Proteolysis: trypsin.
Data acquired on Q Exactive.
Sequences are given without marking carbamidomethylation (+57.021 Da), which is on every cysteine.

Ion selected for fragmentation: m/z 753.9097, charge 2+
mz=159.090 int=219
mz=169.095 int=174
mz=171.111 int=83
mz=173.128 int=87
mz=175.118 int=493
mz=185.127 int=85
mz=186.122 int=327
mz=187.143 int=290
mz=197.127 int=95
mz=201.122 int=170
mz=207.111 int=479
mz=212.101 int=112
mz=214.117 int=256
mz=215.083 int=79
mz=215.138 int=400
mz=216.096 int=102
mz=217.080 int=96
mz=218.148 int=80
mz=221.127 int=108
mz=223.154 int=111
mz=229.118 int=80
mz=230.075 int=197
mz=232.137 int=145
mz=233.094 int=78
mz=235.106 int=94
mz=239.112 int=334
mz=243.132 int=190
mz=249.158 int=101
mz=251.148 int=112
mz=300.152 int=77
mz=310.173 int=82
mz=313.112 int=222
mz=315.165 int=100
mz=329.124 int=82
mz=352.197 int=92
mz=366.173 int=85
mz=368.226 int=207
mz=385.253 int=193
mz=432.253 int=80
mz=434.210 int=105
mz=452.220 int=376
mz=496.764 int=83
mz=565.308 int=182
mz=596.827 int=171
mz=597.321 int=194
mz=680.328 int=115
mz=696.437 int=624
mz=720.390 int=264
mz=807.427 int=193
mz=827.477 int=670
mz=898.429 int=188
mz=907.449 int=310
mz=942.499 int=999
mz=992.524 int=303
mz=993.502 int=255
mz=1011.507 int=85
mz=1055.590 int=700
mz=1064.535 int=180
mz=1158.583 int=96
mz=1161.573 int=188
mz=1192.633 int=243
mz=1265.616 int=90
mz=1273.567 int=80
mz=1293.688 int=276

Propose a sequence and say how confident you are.
NVTHIDMPLTPLR - 0.99

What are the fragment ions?
175.118 (y1); 385.253 (y3); 696.437 (y6); 827.477 (y7); 942.499 (y8); 1055.590 (y9); 1192.633 (y10); 596.827 (y10++); 1293.688 (y11); 214.117 (b2); 315.165 (b3); 452.220 (b4); 565.308 (b5); 680.328 (b6); 368.226 (y3-NH3); 434.210 (b4-H2O); 186.122 (a2); 173.128 (VT-CO internal); 187.143 (LT-CO internal); 197.127 (LT-H2O internal); 201.122 (VT internal); 215.138 (LT internal); 223.154 (HI-CO internal); 229.118 (ID internal); 239.112 (TH internal); 251.148 (HI internal); 352.197 (THI internal); 366.173 (HID internal)